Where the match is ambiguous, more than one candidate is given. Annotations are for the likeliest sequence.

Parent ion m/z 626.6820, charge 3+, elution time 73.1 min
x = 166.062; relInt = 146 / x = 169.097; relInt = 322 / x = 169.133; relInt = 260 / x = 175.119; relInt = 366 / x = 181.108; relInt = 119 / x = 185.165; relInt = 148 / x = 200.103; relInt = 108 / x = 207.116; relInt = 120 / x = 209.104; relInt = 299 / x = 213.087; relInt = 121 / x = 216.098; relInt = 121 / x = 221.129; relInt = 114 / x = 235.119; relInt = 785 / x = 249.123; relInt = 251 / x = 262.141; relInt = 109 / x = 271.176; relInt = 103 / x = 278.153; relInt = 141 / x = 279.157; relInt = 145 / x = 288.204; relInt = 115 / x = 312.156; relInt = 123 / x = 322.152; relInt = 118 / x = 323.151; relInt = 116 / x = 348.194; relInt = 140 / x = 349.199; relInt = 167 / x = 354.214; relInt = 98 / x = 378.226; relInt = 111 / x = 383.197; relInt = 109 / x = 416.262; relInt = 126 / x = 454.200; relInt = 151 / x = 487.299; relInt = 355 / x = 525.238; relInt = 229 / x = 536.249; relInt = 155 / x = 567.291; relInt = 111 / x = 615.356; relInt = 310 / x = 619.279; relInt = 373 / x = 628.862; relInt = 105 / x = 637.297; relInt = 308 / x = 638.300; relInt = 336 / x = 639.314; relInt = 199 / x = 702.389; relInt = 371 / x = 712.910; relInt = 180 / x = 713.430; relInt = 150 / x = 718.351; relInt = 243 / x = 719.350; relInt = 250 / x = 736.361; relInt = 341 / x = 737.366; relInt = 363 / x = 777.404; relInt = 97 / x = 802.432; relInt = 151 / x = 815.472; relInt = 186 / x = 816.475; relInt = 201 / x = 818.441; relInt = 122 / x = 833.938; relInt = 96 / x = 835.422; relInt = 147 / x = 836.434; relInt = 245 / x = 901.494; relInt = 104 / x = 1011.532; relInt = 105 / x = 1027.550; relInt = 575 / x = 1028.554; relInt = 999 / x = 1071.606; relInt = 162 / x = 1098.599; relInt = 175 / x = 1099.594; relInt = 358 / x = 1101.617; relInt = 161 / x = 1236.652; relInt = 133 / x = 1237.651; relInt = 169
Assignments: y2+ 262.14, y7+ 802.43, y8+ 901.49, y10+ 1071.61, y11++ 628.86, y13++ 712.91, b2+ 169.10, b4+ 383.20
Ranking:
1. APVDAPAK[+57.0215]GLVVEAQLDK | uncertain, 40%
2. something else | uncertain, 60%
Measured neutral mass: 1877.024 Da

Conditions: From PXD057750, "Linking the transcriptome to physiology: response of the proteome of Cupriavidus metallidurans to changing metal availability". In terms of species, the sample is from Cupriavidus metallidurans CH34. Sample conditions: medium: Tris-buffered mineral salt medium with sodium gluconate. Enzymatic digestion was performed using trypsin. MS instrument: Orbitrap Exploris 480 | fragmentation: HCD.